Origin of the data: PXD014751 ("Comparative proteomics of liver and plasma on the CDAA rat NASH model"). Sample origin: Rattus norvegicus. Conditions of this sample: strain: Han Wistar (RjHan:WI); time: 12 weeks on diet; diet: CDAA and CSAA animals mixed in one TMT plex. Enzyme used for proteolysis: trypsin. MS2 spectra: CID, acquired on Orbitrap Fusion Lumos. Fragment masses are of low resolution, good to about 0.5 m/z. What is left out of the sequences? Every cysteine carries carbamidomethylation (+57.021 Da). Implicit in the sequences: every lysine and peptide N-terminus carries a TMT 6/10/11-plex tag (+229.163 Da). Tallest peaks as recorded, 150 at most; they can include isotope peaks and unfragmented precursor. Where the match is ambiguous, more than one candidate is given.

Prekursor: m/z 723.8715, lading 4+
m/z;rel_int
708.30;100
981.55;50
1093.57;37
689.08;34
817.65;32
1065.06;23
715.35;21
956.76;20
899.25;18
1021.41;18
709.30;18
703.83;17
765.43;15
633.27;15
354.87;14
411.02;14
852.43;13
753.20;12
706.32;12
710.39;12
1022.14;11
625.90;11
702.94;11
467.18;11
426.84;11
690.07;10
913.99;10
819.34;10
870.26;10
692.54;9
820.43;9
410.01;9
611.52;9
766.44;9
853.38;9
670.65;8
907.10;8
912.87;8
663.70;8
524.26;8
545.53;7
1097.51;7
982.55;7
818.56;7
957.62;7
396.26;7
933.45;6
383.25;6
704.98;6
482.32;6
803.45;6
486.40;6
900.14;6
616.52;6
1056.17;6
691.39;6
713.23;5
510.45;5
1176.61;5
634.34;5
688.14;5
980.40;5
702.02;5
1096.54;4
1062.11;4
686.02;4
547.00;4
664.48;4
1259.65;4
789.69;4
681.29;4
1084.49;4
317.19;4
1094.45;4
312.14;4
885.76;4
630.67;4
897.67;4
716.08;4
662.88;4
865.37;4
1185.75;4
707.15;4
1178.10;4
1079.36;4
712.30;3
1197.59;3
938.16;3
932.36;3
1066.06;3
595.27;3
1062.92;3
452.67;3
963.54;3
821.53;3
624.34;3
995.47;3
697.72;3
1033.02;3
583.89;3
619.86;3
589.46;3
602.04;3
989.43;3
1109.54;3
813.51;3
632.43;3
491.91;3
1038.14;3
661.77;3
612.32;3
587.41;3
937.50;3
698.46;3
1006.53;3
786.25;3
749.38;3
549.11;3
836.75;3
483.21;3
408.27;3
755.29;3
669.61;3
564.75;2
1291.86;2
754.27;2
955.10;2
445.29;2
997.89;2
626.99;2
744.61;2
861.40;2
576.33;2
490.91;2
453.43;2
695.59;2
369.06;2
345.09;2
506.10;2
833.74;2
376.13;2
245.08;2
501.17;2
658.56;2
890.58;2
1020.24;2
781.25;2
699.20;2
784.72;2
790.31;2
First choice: QQM[Oxidation]WISKQEYDESGPSIVHR (0.99)
PTMs: oxidation on M3; Monoisotopic mass: 2891.4642 Da; Error: -2.5 ppm; Matched intensity: 43%; Backbone bonds with an ion: 17 of 19; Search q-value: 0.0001; Observed mass: 2891.457 Da; Order not fixed by the main ion series: Q1-Q2, S6-K7
Peak assignments:
y2	312.14
y6^2	354.87
y3	411.02
y8^2	426.84
b2	486.40
y4	524.26
y5	611.52
y5+i	612.32
b3	633.27
b3+i	634.34
b7^2	689.08
y6	708.30
y6+i	709.30
b8^2	753.20
y7	765.43
y7+i	766.44
b9^2	817.65
b4	819.34
y8	852.43
y8+i	853.38
b10^2	899.25
b19^3	907.10
b5	932.36
b11^2	956.76
y9	981.55
y9+i	982.55
b12^2	1021.41
y10	1096.54